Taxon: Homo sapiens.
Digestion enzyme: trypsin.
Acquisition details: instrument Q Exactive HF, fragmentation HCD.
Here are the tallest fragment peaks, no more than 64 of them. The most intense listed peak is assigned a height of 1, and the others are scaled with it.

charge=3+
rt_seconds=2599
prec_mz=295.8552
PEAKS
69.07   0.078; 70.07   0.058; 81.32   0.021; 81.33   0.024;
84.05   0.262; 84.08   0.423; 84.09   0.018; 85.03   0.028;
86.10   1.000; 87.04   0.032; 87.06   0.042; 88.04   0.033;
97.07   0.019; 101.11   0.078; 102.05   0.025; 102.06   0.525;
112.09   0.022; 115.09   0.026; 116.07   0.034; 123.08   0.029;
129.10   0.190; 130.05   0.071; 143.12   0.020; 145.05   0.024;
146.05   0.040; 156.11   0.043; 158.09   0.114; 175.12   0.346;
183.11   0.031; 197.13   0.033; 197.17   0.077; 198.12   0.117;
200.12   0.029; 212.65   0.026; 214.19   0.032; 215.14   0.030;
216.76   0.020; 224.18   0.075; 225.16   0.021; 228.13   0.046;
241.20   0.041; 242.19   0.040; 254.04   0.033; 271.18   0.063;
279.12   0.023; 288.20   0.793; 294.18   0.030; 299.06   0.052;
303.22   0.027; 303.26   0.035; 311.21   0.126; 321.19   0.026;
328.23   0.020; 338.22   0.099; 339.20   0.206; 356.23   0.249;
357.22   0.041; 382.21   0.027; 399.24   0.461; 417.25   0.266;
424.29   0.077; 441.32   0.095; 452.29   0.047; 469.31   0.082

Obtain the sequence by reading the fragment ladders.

The 3+ precursor ion, m/z 295.8552, has neutral mass 884.544 Da.

Series: y; read from: C-terminus; start: water plus a proton (19.018):
y1 175.12: +156.10 = R
y2 288.20: +113.08 = L/I
y3 417.25: +129.05 = E
Subtract the last y ion from the whole peptide (MH+): 468.30 = a gap that this step does not resolve

For the b series, read from the N-terminus and start from a proton (1.007):
b2 242.19: +241.18 = a gap, perhaps K + L/I
b3 356.23: +114.04 = N
b4 469.31: +113.08 = L/I
Between the last b ion and the whole peptide (MH+ - H2O): 398.23 = a gap that this step does not resolve

Sequence with mass gaps: (241.18 Da)NLELR. L is written for L/I.

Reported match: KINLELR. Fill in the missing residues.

KI weighs 241.179, for the gap of 241.18.
Peptide mass: 884.544 Da (calculated).

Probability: 95%
Labelled peaks: 86.10 -> Imm-L/I; 288.20 -> y2; 102.06 -> Imm-E; 399.24 -> y3-H2O; 84.08 -> Imm-K-NH3; 175.12 -> y1; 417.25 -> y3; 84.05 -> Imm-E-H2O; 356.23 -> b3; 339.20 -> b3-NH3; 158.09 -> y1-NH3; 338.22 -> b3-H2O; 441.32 -> a4; 469.31 -> b4; 101.11 -> a1; 224.18 -> b2-H2O; 271.18 -> y2-NH3; 452.29 -> b4-NH3; 228.13 -> int IN; 87.06 -> Imm-N; 242.19 -> b2; 214.19 -> a2; 200.12 -> y3-H2O++; 112.09 -> Imm-R-NH3; 225.16 -> b2-NH3; 328.23 -> a3